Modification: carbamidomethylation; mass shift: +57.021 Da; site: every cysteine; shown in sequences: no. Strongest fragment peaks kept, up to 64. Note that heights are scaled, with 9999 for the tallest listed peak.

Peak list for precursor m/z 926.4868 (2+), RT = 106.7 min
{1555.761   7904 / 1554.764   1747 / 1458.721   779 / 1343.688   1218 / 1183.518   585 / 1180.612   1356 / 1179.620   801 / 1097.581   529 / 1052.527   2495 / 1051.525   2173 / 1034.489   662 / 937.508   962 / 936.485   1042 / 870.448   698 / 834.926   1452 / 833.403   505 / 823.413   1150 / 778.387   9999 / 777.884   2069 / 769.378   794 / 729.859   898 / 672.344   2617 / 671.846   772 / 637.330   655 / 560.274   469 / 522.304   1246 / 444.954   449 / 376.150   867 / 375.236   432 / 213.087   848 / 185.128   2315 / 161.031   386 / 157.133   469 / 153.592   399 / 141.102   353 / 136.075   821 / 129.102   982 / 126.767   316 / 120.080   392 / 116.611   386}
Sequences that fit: {"IAIPDYKDLWDFSLR": "confident"}
Theoretical neutral mass: 1850.9567 Da
Precursor error: +1.3 ppm
Explained intensity: 36%
Bond coverage: 9 of 14
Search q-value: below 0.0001
Stretches of unproven order: I1-A2, P4-D5, D8-L9, S13-R15
Interpreted peaks: {"imm(F)": 120.080, "imm(Y)": 136.075, "a2": 157.133, "b2": 185.128, "y3": 375.236, "internal-PDY": 376.150, "y4": 522.304, "y5": 637.330, "y10(2+)": 671.846, "y12-NH3(2+)": 769.378, "y12(2+)": 777.884, "y6": 823.413, "y8-NH3": 1034.489, "y8": 1051.525, "y8 M+1": 1052.527, "y9": 1179.620, "y12": 1554.764}

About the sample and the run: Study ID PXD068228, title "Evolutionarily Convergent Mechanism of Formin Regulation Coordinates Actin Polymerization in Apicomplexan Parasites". This one is from Toxoplasma gondii ME49. Conditions of this sample: strain: ME49; extract: in-gel tryptic digest. Enzymatic digestion was performed using trypsin. The data come from Orbitrap Eclipse.